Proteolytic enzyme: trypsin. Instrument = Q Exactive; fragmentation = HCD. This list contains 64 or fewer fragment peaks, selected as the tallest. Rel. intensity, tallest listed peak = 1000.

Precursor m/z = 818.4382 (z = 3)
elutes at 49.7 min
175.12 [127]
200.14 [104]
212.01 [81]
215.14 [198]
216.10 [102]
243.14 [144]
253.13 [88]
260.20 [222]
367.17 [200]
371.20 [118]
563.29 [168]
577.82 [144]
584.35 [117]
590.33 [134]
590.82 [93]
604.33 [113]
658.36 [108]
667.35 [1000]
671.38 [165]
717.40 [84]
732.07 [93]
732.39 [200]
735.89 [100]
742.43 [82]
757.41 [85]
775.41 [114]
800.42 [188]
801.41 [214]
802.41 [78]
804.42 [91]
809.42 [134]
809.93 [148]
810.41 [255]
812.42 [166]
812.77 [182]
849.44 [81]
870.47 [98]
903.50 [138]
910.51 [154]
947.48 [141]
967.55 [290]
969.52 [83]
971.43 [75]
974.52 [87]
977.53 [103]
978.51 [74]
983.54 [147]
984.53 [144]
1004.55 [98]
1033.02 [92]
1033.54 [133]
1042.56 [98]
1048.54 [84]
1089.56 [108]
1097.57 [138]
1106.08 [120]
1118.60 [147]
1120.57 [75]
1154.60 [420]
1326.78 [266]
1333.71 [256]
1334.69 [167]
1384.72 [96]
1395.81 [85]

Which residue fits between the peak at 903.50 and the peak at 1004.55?
With a residue mass of 101.05, threonine (T) matches the gap of 101.05.

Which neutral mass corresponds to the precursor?
2452.293 Da, from (m/z − 1.00728) × 3.

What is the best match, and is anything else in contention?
{"LEQEKELLHSQNTWLNTELK": 0.99}

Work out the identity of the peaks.
215.14 -> a2 | 243.14 -> b2 | 260.20 -> y2 | 604.33 -> y5 | 667.35 -> y11++ | 735.89 -> y12++ | 812.42 -> parent-H2O+++ | 812.77 -> parent-NH3+++ | 870.47 -> b7 | 903.50 -> y7 | 977.53 -> y16++ | 983.54 -> b8 | 1004.55 -> y8 | 1033.02 -> b17++ | 1033.54 -> y17-NH3++ | 1097.57 -> y18-NH3++ | 1106.08 -> y18++ | 1118.60 -> y9

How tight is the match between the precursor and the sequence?
Theoretical m/z = 818.4272, thus error = +13.4 ppm.

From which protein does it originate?
Nucleoprotein TPR (TPR, P12270), residues 183 to 202.

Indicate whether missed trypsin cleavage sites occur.
1, C-terminal to K5.